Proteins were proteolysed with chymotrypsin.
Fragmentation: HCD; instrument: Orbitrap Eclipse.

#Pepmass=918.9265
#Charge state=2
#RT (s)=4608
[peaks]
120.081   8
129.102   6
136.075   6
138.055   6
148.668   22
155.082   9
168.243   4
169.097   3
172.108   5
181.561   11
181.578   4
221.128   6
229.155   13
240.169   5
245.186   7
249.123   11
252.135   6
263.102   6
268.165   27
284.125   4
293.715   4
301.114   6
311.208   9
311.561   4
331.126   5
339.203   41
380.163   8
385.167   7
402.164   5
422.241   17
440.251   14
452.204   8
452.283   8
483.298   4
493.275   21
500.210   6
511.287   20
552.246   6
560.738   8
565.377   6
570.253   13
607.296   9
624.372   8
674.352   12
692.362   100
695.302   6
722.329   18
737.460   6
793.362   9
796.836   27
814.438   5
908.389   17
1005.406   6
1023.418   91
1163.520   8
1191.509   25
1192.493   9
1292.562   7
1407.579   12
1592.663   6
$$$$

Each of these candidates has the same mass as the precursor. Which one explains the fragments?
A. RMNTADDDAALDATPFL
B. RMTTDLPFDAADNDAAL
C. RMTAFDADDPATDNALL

RMTAFDADDPATDNALL (C). Matches among the b and y ions: 0 for A, 0 for B and 13 for C.

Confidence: 0.99
Labelled peaks: 1023.418: b9+; 796.836: b15++; 1191.509: b11+; 722.329: b6+; 908.389: b8+; 570.253: int PATDNA; 1407.579: b13+; 793.362: b7+; 607.296: b5+; 560.738: b10++; 1163.520: a11+; 120.081: imm. F; 245.186: y2+; 1292.562: b12+; 301.114: int DNA; 1592.663: b15+; 1005.406: b9-H2O+; 695.302: b13-H2O++; 814.438: y8+; 402.164: int ATDN; 331.126: int TDN; 284.125: int DPA